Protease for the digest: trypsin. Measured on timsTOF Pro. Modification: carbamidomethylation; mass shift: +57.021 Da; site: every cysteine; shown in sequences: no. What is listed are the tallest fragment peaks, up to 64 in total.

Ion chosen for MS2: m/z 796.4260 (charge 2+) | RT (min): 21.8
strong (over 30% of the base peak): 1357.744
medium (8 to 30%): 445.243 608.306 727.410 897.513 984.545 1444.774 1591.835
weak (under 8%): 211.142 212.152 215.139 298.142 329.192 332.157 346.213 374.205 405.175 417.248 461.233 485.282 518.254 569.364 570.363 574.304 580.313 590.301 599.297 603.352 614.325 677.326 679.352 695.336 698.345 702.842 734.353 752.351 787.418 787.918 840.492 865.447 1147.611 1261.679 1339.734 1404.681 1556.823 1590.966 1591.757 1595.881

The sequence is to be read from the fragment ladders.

A neutral mass of 1590.837 Da follows from the precursor at m/z 796.4260 with charge 2+.

The y-ion series, read from the C-terminus, with a start of 19.018 (water plus a proton):
y ion 329.192: +310.174 = a stretch that the mass alone does not identify
y ion 485.282: +156.090 = a gap, perhaps R, or G + V
y ion 614.325: +129.043 = E
y ion 727.410: +113.085 = L/I
y ion 840.492: +113.082 = L/I
y ion 897.513: +57.021 = G
y ion 984.545: +87.032 = S
y ion 1147.611: +163.066 = Y
y ion 1357.744: +210.133 = a gap, perhaps L/I + P
y ion 1444.774: +87.030 = S
Remainder from the last y ion to MH+: 147.07 = F

b series from the N-terminal end, starting value H+ (1.007):
b ion 332.157: +331.150 = a stretch that the mass alone does not identify
b ion 445.243: +113.086 = L/I
b ion 608.306: +163.063 = Y
b ion 695.336: +87.030 = S
b ion 865.447: +170.111 = a gap, perhaps A + V, or G + L/I

From b 332.157, y 1357.744 and the neutral mass: 97.05 = P

Combined: FSPLYSGLLE[gap 156.090][gap 310.174]. These steps give only the mass of each gap. Read L as L or I.

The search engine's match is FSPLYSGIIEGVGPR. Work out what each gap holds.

GV accounts for the 156.090 gap (calc. 156.090).
GPR accounts for the 310.174 gap (calc. 310.175).
Its calculated mass is 1590.841 Da, and the precursor gives 1590.837.

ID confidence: high
What each peak is:
mz,ion
211.14,PL internal
329.19,y3
332.16,b3
374.21,PLY internal
417.25,a4
445.24,b4
485.28,y5
574.30,y11++
580.31,a5
590.30,b5-H2O
608.31,b5
614.33,y6
677.33,b6-H2O
695.34,b6
727.41,y7
734.35,b7-H2O
787.42,precursor-H2O++
787.92,precursor-NH3++
840.49,y8
865.45,b8
897.51,y9
984.55,y10
1147.61,y11
1339.73,y13-H2O
1357.74,y13
1444.77,y14
1591.84,precursor